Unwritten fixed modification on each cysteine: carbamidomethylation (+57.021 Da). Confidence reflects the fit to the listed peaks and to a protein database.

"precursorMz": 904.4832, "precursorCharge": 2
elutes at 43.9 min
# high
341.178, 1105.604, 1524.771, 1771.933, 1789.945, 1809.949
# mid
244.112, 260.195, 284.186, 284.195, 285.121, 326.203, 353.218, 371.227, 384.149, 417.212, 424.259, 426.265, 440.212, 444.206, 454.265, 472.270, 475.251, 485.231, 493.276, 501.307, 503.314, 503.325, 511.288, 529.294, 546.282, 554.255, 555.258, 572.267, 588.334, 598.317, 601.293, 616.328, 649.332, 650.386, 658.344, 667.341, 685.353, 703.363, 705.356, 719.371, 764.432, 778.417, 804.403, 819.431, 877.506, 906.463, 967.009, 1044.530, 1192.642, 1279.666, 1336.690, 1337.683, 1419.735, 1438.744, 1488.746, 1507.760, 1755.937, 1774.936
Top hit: GLISTGSSPMLNFSGVIK [0.99]
Molecular formula: C80H134N20O25S | Precursor mass error: -1.7 ppm | Cleavages seen: 12 of 17 | Protein match: Thioesterase superfamily protein (CCNA_02169, A0A0H3CA05) | Protein's organism: Caulobacter vibrioides | Precursor neutral mass: 1806.952 Da | Stretches of unproven order: G1-L2, P9-M10, S14-V16, I17-K18
Marked peaks: 260.195 = y2; 503.314 = y5; 650.386 = y6; 764.432 = y7; 877.506 = y8; 1105.604 = y10; 1192.642 = y11; 1279.666 = y12; 1336.690 = y13; 719.371 = y14++; 1524.771 = y15; 819.431 = y16++; 284.195 = b3; 371.227 = b4; 472.270 = b5; 529.294 = b6; 616.328 = b7; 703.363 = b8; 1044.530 = b11; 1419.735 = y14-H2O; 1507.760 = y15-NH3; 353.218 = b4-H2O; 454.265 = b5-H2O; 511.288 = b6-H2O; 598.317 = b7-H2O; 685.353 = b8-H2O; 588.334 = a7; 1337.683 = y13 13C

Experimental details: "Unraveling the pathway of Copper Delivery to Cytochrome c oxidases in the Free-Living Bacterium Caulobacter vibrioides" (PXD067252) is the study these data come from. The sample was obtained from Caulobacter vibrioides NA1000. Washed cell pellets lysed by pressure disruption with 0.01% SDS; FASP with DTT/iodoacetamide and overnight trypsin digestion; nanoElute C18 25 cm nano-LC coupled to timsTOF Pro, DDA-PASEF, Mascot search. Sample conditions: strain: NA1000; material: whole cells. Proteins were proteolysed with trypsin. Acquired on timsTOF Pro.